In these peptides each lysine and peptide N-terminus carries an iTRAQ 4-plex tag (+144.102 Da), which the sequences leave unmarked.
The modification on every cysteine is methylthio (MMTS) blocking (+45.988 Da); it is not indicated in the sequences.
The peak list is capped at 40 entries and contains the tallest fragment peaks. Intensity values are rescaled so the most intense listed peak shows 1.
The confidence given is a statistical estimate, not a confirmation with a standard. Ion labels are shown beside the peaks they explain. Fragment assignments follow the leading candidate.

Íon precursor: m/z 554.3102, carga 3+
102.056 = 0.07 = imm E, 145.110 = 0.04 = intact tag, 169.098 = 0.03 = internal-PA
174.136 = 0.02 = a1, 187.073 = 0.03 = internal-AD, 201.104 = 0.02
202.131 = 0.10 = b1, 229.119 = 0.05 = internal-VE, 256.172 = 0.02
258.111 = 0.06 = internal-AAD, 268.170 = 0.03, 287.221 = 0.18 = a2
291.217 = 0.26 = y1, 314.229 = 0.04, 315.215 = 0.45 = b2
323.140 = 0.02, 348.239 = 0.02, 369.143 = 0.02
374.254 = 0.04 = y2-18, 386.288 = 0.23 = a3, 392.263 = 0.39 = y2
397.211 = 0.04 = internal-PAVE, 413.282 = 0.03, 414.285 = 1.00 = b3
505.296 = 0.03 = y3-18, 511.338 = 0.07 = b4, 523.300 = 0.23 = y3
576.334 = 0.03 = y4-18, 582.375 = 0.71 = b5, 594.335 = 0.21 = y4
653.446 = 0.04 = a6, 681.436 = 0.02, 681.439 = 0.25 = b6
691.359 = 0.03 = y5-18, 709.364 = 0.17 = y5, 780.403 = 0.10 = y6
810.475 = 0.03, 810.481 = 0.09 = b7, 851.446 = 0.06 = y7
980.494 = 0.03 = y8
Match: GLVPAVEAADAMTK
Confidence in the match: 0.99
Formula: C67[13C]6H125N17[15N]2O22S
Calculated monoisotopic mass: 1659.9109 Da
Mass error: -1.3 ppm
Bond coverage: 13 of 13
Order not shown by the fragments: none

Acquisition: Taxonomy: Acidithiobacillus ferrooxidans ATCC 53993. Conditions of this sample: strain: ATCC 53993; material: cells; itraq mix: control (114), adapted to 100 mM CdSO4 (115), 60 min shock in 75 mM CdSO4 (116). The proteins were cleaved with trypsin. Measurements were performed with TripleTOF 5600 as the instrument.